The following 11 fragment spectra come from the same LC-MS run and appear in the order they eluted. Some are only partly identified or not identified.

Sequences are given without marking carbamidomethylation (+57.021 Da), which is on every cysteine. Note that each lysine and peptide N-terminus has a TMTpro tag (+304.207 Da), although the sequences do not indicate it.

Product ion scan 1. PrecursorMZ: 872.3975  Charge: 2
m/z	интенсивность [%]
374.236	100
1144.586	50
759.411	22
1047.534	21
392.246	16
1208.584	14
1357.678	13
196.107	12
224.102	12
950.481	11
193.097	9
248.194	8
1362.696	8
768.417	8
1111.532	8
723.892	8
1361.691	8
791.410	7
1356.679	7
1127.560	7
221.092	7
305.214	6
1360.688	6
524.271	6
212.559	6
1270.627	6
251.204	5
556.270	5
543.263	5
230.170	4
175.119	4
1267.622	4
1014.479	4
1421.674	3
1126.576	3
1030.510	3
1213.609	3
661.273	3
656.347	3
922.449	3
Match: S[Phospho]PPPM[Oxidation]NLGM[Oxidation]NNR
Confidence in the match: 60%
Explained peaks:
175.119  y1
543.263  y5-CH4SO
656.347  y6-CH4SO
1014.479  y9-CH4SO
1111.532  y10-CH4SO
1208.584  y11-CH4SO
1357.678  b10-H3PO4
305.214  cleaved tag

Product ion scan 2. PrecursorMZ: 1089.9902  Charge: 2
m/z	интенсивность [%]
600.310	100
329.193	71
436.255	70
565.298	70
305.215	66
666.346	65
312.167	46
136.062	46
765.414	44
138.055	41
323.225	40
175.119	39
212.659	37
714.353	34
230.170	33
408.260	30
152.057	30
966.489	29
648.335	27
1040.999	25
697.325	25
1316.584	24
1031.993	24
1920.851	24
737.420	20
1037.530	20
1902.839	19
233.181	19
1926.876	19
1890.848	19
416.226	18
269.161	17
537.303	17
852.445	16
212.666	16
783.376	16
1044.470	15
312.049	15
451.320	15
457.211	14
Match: METVSNASSSS[Phospho]NPSSPGR
Confidence in the match: 75%
Competing matches: METVSNASSS[Phospho]SNPSSPGR [5%]; METVSNAS[Phospho]SSSNPSSPGR [5%]; METVSNASS[Phospho]SSNPSSPGR [5%]
The peaks do not settle the modification site.
Protein: Sister chromatid cohesion protein PDS5 homolog B (Pds5b, Q4VA53) | Taxon: Mus musculus
Explained peaks (first sequence):
175.119  y1
329.193  y3
416.226  y4
600.310  y6
714.353  y7
436.255  b1
565.298  b2
666.346  b3
765.414  b4
852.445  b5
966.489  b6
1037.530  b7
312.167  y3-NH3
697.325  y7-NH3
783.376  y8-H3PO4
1044.470  y11-H3PO4
1316.584  y14-H3PO4
648.335  b3-H2O
408.260  a1
537.303  a2
737.420  a4
1040.999  precursor-H3PO4^2
305.215  cleaved tag

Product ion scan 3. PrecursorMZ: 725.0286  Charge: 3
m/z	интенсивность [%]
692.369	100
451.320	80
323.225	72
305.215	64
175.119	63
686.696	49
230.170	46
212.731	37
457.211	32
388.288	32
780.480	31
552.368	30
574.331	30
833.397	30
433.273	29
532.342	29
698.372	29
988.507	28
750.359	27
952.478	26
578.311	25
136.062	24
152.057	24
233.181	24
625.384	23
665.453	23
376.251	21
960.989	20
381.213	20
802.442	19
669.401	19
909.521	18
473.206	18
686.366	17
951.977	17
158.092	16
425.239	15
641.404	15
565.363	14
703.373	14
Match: RRGSGS[Phospho]AEGEVEASQLR
Confidence in the match: 60%
Competing matches: RRGS[Phospho]GSAEGEVEASQLR [30%]
The peaks do not settle the modification site.
Protein: Transmembrane protein 40 (Tmem40, Q4FJU9) | Taxon: Mus musculus
Explained peaks (first sequence):
175.119  y1
574.331  y5
703.373  y6
802.442  y7
988.507  y9
158.092  y1-NH3
692.369  precursor-H3PO4^3
305.215  cleaved tag

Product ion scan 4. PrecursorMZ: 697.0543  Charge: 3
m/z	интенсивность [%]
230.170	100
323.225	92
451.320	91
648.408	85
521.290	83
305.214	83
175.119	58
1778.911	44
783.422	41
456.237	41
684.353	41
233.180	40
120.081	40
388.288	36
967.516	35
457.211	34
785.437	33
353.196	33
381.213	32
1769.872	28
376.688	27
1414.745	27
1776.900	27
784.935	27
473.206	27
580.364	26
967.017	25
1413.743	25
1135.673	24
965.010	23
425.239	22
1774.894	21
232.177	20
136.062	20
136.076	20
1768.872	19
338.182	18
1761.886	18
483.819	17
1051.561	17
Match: TDYVVRPSTGEEK
Confidence in the match: 90%
Monoisotopic mass: 2088.1348 Da | Mass error: +3.0 ppm | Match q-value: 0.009 | Protein: Nuclear factor related to kappa-B-binding protein (Nfrkb, Q6PIJ4) | Taxon: Mus musculus | Residues whose order the peaks leave open: T1-D2, V5-R6, P7-E11
Explained peaks:
451.320  y1
580.364  y2
1051.561  y7
784.935  y11^2
521.290  b2
684.353  b3
783.422  b4
425.239  y5-H2O^2
136.076  imm(Y)
305.214  cleaved tag
785.437  y11^2 isotope

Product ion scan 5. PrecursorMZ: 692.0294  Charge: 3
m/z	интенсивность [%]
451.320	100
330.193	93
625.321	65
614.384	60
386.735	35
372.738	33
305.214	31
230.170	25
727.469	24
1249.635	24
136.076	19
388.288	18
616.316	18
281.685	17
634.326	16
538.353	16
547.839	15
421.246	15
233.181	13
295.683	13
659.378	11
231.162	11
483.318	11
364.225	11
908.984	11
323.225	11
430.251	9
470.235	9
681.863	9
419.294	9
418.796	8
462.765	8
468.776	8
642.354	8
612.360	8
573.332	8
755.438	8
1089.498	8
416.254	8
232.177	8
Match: RES[Phospho]LSTSSDLYK
Confidence in the match: 99%
Monoisotopic mass: 2073.0640 Da | Mass error: +1.1 ppm | Protein: Pumilio homolog 2 (Pum2, Q80U58) | Taxon: Mus musculus | Residues whose order the peaks leave open: S3-D9
Explained peaks:
451.320  y1
614.384  y2
727.469  y3
231.162  b1^2
295.683  b2^2
573.332  b2-NH3
330.193  b3-H3PO4^2
386.735  b4-H3PO4^2
430.251  b5-H3PO4^2
470.235  b5-H2O^2
1249.635  b9-H3PO4
625.321  b9-H3PO4^2
681.863  b10-H3PO4^2
136.076  imm(Y)
305.214  cleaved tag

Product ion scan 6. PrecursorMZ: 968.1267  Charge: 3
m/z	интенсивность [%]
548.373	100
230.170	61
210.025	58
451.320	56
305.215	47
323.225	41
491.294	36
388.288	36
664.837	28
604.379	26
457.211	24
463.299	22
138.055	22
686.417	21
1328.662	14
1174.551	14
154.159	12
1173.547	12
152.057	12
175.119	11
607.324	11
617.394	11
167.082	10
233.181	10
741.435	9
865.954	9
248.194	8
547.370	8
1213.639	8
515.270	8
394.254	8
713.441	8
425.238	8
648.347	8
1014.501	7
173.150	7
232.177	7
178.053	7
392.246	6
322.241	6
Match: WLHSGRGDDASEEGQNGSS[Phospho]PK
Confidence in the match: 80%
Competing matches: WLHSGRGDDASEEGQNGS[Phospho]SPK [5%]
The peaks do not settle the modification site.
Protein: Alpha-adducin (Add1, Q9QYC0) | Taxon: Mus musculus
Explained peaks (first sequence):
451.320  y1
548.373  y2
491.294  b1
604.379  b2
741.435  b3
1213.639  b8
607.324  b8^2
1328.662  b9
664.837  b9^2
617.394  y3-H3PO4
463.299  a1
713.441  a3
305.215  cleaved tag

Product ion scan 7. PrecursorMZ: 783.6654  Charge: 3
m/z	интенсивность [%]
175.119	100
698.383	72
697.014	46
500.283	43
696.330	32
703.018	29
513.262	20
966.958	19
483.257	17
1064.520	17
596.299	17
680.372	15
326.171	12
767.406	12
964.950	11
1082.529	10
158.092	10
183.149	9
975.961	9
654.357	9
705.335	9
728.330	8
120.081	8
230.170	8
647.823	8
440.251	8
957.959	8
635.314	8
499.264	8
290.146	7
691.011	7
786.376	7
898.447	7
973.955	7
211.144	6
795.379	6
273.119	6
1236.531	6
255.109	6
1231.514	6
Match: M[Oxidation]SCFS[Phospho]RPS[Phospho]MSPTPLDR
Confidence in the match: 45%
Competing matches: MS[Phospho]CFSRPSM[Oxidation]S[Phospho]PTPLDR [25%]; MSCFS[Phospho]RPSM[Oxidation]S[Phospho]PTPLDR [15%]; MSCFSRPS[Phospho]M[Oxidation]S[Phospho]PTPLDR [5%]
The peaks do not settle the modification site.
Protein: Serine/arginine repetitive matrix protein 2 (Srrm2, Q8BTI8) | Taxon: Mus musculus
Explained peaks (first sequence):
175.119  y1
290.146  y2
500.283  y4
698.383  y6
158.092  y1-NH3
273.119  y2-NH3
483.257  y4-NH3
680.372  y6-H2O
767.406  y7-H2O
898.447  y8-H2O
1082.529  y10-H3PO4
635.314  b3-CH4SO
183.149  int. PL-CO
211.144  int. PL
326.171  int. PLD
120.081  imm(F)

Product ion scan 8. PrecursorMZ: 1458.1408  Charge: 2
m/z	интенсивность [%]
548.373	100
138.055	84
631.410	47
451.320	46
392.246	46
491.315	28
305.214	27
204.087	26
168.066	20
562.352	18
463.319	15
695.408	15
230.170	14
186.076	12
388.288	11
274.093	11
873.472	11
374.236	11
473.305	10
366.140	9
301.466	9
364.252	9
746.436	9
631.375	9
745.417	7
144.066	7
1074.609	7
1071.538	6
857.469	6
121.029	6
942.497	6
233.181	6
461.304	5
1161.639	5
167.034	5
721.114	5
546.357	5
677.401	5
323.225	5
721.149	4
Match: SVAS[Phospho]NQSEMEYSS[Phospho]LQDM[Oxidation]PK
Confidence in the match: 30%
Competing matches: SVAS[Phospho]NQSEMEYS[Phospho]SLQDM[Oxidation]PK [25%]; SVAS[Phospho]NQS[Phospho]EMEYSSLQDM[Oxidation]PK [20%]; SVAS[Phospho]NQSEMEY[Phospho]SSLQDM[Oxidation]PK [10%]
The peaks do not settle the modification site.
Protein: Cell cycle and apoptosis regulator protein 2 (Ccar2, Q8VDP4) | Taxon: Mus musculus
Explained peaks (first sequence):
451.320  y1
548.373  y2
695.408  y3
392.246  b1
491.315  b2
562.352  b3
631.410  y3-CH4SO
677.401  y3-H2O
746.436  y4-CH4SO
473.305  b2-H2O
631.375  b4-H3PO4
745.417  b5-H3PO4
873.472  b6-H3PO4
364.252  a1
463.319  a2
305.214  cleaved tag

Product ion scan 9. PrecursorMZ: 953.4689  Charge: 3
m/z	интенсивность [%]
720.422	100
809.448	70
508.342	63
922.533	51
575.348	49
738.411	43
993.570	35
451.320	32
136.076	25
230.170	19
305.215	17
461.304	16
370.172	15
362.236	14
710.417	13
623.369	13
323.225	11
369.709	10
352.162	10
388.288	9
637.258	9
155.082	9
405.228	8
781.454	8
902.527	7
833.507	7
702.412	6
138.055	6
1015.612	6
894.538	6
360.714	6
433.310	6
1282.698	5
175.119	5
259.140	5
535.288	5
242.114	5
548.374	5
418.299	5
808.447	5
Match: GVNYALAPGS[Phospho]QTSDLS[Phospho]LPDGK
Confidence in the match: 45%
Competing matches: GVNYALAPGSQTS[Phospho]DLS[Phospho]LPDGK [35%]; GVNYALAPGSQT[Phospho]SDLS[Phospho]LPDGK [20%]
The peaks do not settle the modification site.
Explained peaks (first sequence):
451.320  y1
508.342  y2
623.369  y3
720.422  y4
360.714  y4^2
833.507  y5
362.236  b1
461.304  b2
575.348  b3
738.411  b4
809.448  b5
922.533  b6
993.570  b7
702.412  y4-H2O
902.527  y6-H3PO4
1015.612  y7-H3PO4
433.310  a2
710.417  a4
781.454  a5
894.538  a6
155.082  int. PG
136.076  imm(Y)
305.215  cleaved tag

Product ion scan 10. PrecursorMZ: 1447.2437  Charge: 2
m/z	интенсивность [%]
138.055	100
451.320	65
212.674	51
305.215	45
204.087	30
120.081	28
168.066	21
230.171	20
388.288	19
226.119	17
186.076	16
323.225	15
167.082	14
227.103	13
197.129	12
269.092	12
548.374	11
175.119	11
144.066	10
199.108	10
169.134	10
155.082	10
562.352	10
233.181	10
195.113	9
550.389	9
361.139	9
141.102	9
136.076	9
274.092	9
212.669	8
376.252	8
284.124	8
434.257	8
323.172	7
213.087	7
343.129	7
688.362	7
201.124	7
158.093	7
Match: no peptide assigned

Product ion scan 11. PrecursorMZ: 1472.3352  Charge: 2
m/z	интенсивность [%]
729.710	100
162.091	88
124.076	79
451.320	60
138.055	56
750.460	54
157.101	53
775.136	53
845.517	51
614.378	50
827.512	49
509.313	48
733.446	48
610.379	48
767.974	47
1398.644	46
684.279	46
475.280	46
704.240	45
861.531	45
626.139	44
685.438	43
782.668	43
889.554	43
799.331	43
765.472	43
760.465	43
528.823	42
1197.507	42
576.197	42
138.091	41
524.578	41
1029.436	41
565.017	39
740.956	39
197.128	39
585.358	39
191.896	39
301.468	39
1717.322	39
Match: no reliable match

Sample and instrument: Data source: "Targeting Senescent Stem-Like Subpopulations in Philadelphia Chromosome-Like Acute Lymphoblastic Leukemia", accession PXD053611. Sample: Mus musculus. The study looks for mechanisms of therapeutic escape in CRLF2-rearranged Ph-like acute lymphoblastic leukemia patient-derived xenografts treated in vivo with the JAK inhibitor ruxolitinib. Leukemia cells harvested at five treatment timepoints from two xenograft models were combined in one TMT16 phosphoproteomics pool. The pool was fractionated, and each run is one fraction. Experimental condition: run type: fraction series; material: leukemia cells from xenograft; health: CRLF2-rearranged Ph-like B-cell acute lymphoblastic leukemia; treatment: ruxolitinib in vivo; extract: TiO2 phosphopeptide enrichment; mixed channels: ruxolitinib 0, 3, 7, 28, 56 days in two xenograft models; fraction: 17. The peptides result from digestion with trypsin. Instrument = Q Exactive HF; fragmentation = HCD.